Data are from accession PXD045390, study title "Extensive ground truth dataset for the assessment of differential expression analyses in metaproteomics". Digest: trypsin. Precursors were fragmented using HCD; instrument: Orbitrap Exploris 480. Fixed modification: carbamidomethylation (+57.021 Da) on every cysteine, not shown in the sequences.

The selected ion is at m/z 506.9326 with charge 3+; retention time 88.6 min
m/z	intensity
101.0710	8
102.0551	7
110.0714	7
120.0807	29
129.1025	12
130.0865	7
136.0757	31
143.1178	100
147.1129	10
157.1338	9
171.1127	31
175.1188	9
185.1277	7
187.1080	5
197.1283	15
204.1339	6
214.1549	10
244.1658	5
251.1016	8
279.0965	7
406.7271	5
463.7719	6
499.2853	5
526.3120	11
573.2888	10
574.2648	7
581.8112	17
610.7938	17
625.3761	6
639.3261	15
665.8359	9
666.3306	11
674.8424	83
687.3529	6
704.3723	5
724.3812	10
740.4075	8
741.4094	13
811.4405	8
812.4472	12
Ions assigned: y1 (147.1129) | y2 (204.1339) | y11(2+) (581.8112) | y12(2+) (639.3261) | y13(2+) (674.8424) | y14(2+) (724.3812) | b2 (171.1127) | y1-18 (129.1025) | y1-17 (130.0865) | y2-17 (187.1080) | y13-18(2+) (665.8359) | y13-17(2+) (666.3306) | a2 (143.1178) | a3 (214.1549) | immonium Q (101.0710)
Rank 1: AVADAEQPGLIIVGK plus a calcium ion in place of two protons (+37.947 Da), site not determined - low; AVAGAFLDWEAGRR - very low
The fragments do not clearly separate these candidates.
Precursor neutral mass: 1517.776 Da